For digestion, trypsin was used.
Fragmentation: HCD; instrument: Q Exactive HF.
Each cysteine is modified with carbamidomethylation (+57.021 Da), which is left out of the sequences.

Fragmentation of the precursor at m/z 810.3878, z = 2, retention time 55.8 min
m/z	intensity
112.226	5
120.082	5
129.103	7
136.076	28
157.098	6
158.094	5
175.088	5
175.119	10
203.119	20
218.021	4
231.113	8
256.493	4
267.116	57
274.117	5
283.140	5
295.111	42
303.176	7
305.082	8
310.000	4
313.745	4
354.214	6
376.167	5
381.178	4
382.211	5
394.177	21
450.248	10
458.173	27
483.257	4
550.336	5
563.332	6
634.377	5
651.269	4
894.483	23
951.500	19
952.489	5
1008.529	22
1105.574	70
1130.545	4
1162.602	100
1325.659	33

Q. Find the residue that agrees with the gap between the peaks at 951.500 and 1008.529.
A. Peak-to-peak difference 57.029; matches glycine (G), residue mass 57.021.

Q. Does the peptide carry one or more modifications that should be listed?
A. Yes, namely oxidation on M1.

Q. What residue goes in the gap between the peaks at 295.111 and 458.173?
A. Between the peaks lies a gap of 163.062, matching tyrosine (Y), for which the residue mass is 163.063.

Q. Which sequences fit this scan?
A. M[+15.9949]FYGPGGPYALFAGR (confidence 99%)

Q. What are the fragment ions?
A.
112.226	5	unassigned
120.082	5	imm(F)
129.103	7	unassigned
136.076	28	imm(Y)
157.098	6	unassigned
158.094	5	y1-17
175.088	5	unassigned
175.119	10	y1
203.119	20	unassigned
218.021	4	unassigned
231.113	8	b2-64
256.493	4	unassigned
267.116	57	a2
274.117	5	unassigned
283.140	5	unassigned
295.111	42	b2
303.176	7	y3
305.082	8	unassigned
310.000	4	unassigned
313.745	4	unassigned
354.214	6	unassigned
376.167	5	unassigned
381.178	4	unassigned
382.211	5	unassigned
394.177	21	b3-64
450.248	10	y4
458.173	27	b3
483.257	4	unassigned
550.336	5	unassigned
563.332	6	y5
634.377	5	y6
651.269	4	b6-18
894.483	23	y8
951.500	19	y9
952.489	5	unassigned
1008.529	22	y10
1105.574	70	y11
1130.545	4	unassigned
1162.602	100	y12
1325.659	33	y13

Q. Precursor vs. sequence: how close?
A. Referenced to the computed m/z of 810.3874, the error is +0.5 ppm.

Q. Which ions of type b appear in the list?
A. b2 and b3.